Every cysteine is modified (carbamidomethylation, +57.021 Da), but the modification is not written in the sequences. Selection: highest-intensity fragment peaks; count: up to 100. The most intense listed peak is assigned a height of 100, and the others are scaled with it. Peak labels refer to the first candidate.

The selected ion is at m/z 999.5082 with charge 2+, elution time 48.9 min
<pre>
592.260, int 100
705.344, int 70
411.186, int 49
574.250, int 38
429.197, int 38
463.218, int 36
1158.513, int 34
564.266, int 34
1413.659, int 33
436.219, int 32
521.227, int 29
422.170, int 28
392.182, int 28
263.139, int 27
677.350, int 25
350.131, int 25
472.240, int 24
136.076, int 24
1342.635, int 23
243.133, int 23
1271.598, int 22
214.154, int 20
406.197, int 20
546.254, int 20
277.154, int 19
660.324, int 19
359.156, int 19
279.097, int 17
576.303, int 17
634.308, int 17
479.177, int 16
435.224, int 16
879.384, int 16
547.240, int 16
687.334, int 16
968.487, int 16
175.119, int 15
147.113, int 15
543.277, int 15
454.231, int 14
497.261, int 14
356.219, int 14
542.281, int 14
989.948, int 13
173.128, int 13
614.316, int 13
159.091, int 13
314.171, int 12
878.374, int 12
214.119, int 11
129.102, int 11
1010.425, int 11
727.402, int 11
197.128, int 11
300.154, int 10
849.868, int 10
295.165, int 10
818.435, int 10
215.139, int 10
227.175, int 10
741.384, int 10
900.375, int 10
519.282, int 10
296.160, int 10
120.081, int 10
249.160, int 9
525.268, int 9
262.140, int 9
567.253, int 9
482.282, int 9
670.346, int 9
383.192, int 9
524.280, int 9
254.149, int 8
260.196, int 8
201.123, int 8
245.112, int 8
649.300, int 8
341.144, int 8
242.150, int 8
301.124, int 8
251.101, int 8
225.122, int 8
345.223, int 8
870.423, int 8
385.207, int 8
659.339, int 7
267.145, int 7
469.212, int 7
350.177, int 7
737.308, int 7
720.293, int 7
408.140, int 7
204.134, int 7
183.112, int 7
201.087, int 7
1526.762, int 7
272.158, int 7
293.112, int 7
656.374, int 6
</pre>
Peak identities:
y10+: 1158.51
y13+: 1413.66
b5+: 472.24
y12+: 1342.64
y11+: 1271.60
y1+: 175.12
b5-H2O+: 454.23
a2+: 173.13
b8+: 727.40
y7+: 741.38
y4+: 482.28
y6+: 670.35
b3-H2O+: 254.15
b2+: 201.12
y3+: 345.22
y8+: 870.42
b2-H2O+: 183.11
y14+: 1526.76
b3+: 272.16
Best candidate: ISAAEIAAICQEAGMHAVR, probability 90%
Modifications: only the fixed ones
Elemental formula: C83H140N26O27S2
Calculated mass: 1996.9823 Da
Error: +9.8 ppm
Share of listed intensity explained: 17%
Bonds covered: 13 of 18
Measured neutral mass: 1997.002 Da
Residues the ladder does not order: I1-S2, A4-E5, C10-Q11, G14-M15, A17-V18

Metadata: The sample was taken from Arabidopsis thaliana. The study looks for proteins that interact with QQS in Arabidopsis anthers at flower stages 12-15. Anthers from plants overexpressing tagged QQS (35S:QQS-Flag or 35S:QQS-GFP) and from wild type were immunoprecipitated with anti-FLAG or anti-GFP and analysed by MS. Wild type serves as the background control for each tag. Conditions of this sample: material: anthers; time: flower stage 12-15; genotype: QQS overexpression (35S:QQS-Flag); extract: anti-FLAG immunoprecipitation. The proteins had been digested by trypsin. Recorded with HCD fragmentation (instrument: LTQ).